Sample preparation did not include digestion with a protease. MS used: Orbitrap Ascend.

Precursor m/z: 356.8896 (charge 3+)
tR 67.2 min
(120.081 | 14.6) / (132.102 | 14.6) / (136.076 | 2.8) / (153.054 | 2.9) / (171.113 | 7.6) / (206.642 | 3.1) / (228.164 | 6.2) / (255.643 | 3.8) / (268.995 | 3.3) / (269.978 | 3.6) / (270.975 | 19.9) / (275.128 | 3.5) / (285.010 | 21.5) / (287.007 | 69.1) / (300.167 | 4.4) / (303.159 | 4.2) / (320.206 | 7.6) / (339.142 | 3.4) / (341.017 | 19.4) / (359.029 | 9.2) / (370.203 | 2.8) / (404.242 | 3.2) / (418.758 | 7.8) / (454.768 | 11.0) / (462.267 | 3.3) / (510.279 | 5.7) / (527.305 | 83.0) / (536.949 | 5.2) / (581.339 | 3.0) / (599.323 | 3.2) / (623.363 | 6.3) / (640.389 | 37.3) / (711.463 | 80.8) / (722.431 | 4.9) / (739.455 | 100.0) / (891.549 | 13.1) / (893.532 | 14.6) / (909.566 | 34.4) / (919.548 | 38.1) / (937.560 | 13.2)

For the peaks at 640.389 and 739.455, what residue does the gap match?
The step is 99.066; valine (V) has residue mass 99.068 and matches it.

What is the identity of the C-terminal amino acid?
L/I (leucine or isoleucine).

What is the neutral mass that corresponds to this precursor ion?
1067.647 Da [(m/z − 1.00728) × 3].

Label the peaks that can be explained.
132.102: y1 +L
206.642: b3 2+ +RVR
527.305: b4 +D
640.389: b5 +I
739.455: b6 +V
418.758: b7 2+ +P
937.560: b8 +T
120.081: b2-NH3 2+
510.279: b4-NH3
255.643: b4-NH3 2+
623.363: b5-NH3
722.431: b6-NH3
919.548: b8-H2O
711.463: a6
909.566: a8

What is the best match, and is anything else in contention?
1. RVRDIVPTL | 0.99

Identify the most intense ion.
At m/z 739.455 the ion is b6, which denotes the first 6 residues (RVRDIV), charge 1+.

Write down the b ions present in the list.
b3, b4, b5, b6, b7 and b8.

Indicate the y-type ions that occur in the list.
y1.

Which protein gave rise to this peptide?
2-hydroxyacyl-CoA lyase 2 (ILVBL, A1L0T0), residues 181 to 189.